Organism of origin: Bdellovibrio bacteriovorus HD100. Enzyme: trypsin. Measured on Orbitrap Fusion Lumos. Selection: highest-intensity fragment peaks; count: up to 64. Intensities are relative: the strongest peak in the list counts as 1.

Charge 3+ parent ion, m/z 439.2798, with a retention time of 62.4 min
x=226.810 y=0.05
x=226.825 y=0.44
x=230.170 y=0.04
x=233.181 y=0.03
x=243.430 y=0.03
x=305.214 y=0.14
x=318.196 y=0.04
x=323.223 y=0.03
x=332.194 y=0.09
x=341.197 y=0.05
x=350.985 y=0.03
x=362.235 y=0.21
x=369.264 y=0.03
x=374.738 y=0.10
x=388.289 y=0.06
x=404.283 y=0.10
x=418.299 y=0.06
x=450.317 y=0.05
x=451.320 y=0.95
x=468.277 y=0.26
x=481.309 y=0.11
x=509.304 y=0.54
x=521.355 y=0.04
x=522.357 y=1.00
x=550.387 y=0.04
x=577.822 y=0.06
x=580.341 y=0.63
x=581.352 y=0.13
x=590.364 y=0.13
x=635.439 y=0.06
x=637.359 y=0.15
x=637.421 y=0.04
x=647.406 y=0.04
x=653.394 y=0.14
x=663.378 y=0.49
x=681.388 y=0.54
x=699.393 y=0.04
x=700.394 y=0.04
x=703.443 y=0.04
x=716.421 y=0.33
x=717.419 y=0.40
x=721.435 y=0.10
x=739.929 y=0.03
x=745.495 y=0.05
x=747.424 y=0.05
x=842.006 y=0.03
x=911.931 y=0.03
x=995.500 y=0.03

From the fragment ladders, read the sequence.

The neutral mass calculated from the precursor m/z 439.2798 and charge 3+ is 1314.818 Da.

y ladder, starting at 19.018 for water plus a proton, read from the C-terminus:
y1 451.320: +432.302 = K(+304.21)
y2 522.357: +71.037 = A
y3 635.439: +113.082 = L/I
Between the last y ion and the whole peptide (MH+): 680.39 = a gap, left open

b series, N-terminal residue first, counted from a proton (1.007):
b1 362.235: +361.228 = G with the terminal +304.21
b2 509.304: +147.069 = F
b3 580.341: +71.037 = A
b4 681.388: +101.047 = T
Gap between the last b ion and the whole peptide (MH+, less water): 616.43 = a gap, left open

Peptide: [+304.2071]-GFATIAK[+304.2071] | calculated mass: 1314.816 Da. Caveat: nothing in these steps tells L from I.

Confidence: 0.99
Fragment matches:
451.320: y1
522.357: y2
635.439: y3
362.235: b1
509.304: b2
580.341: b3
681.388: b4
663.378: b4-H2O
481.309: a2
653.394: a4
305.214: tag ion